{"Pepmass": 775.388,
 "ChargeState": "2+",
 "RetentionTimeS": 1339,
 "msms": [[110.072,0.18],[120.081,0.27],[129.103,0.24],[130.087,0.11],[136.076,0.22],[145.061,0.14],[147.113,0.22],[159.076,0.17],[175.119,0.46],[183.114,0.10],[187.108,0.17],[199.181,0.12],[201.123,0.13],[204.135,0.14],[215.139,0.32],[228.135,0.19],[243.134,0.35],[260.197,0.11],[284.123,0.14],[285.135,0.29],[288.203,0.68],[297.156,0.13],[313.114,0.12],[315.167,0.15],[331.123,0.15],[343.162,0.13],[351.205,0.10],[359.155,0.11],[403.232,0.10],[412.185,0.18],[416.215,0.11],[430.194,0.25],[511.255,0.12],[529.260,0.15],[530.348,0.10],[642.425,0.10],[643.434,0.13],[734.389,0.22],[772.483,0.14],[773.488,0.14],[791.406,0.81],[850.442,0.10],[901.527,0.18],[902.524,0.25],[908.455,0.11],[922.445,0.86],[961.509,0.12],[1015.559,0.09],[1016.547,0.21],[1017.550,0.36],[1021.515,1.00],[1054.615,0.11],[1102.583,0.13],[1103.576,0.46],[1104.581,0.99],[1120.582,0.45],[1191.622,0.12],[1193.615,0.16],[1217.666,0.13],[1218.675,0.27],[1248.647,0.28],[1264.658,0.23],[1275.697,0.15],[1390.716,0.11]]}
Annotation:
175.12  y1
288.20  y2
403.23  y3
734.39  y6
791.41  y7
922.45  y8
1021.52  y9
511.26  y9++
1120.58  y10
1191.62  y11
1248.65  y12
359.16  b4
430.19  b5
529.26  b6
1102.58  y10-H2O
284.12  b3-H2O
412.19  b5-H2O
187.11  internal SV
228.14  internal VGA
315.17  internal SVGA
136.08  imm Y
Candidate: DSVGAVVMGPYADLR
Estimated confidence: 99%
Molecular formula: C67H108N18O22S | Calculated monoisotopic mass: 1548.7606 Da | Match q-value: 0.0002 | Organism: Vibrio cholerae | Precursor neutral mass: 1548.761 Da

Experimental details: The sample was sourced from Vibrio cholerae O1 biovar El Tor str. N16961. Experimental condition: strain: N16961; material: membrane fraction; fraction: gel band 10. Protein cleavage by trypsin. Source instrument: Orbitrap Fusion Lumos.